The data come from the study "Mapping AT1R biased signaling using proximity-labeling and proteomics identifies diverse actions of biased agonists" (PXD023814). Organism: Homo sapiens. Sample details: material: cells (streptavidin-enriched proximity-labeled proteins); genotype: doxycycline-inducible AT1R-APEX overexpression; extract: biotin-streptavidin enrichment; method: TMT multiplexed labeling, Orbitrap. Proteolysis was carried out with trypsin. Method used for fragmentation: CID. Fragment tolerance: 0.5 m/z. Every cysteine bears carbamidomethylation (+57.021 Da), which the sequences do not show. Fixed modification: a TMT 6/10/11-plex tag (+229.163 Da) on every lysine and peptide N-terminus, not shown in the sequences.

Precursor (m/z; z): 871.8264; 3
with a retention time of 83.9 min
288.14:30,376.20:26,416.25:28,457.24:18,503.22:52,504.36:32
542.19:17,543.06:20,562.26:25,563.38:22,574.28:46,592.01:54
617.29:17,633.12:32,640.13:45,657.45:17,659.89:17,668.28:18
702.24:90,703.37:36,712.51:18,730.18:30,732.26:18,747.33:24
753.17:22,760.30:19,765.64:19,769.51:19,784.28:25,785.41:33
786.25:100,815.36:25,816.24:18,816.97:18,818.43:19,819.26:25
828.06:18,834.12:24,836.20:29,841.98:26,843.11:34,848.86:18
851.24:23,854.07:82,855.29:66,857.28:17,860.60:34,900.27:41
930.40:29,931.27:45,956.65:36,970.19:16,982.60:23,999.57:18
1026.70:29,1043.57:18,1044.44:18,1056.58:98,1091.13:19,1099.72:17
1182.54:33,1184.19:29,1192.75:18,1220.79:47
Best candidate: LINTLANNVLQM(ox)LDIQASQLR (0.99)
Mods: oxidation on M12
Formula: C110[13C]4H198N31[15N]O35S
Monoisotopic mass: 2612.4523 Da
Precursor mass error: +2.0 ppm
Matched intensity: 37%
Species: Homo sapiens
Precursor neutral mass: 2612.457 Da
Peptide ends: one end was not made by the enzyme
Order not shown by the fragments: L1-L5, A6-V9, L20-R21
Peak annotations: y2 288.14, y3 416.25, y4 503.22, y5 574.28, y11(2+) 659.89, y6 702.24, y6 isotope 703.37, b11(2+) 712.51, b5 784.28, b12(2+) 786.25, y7 815.36, b14(2+) 900.27, y8 930.40, b15(2+) 956.65, y9 1043.57, b17(2+) 1056.58, b18(2+) 1099.72, b9 1182.54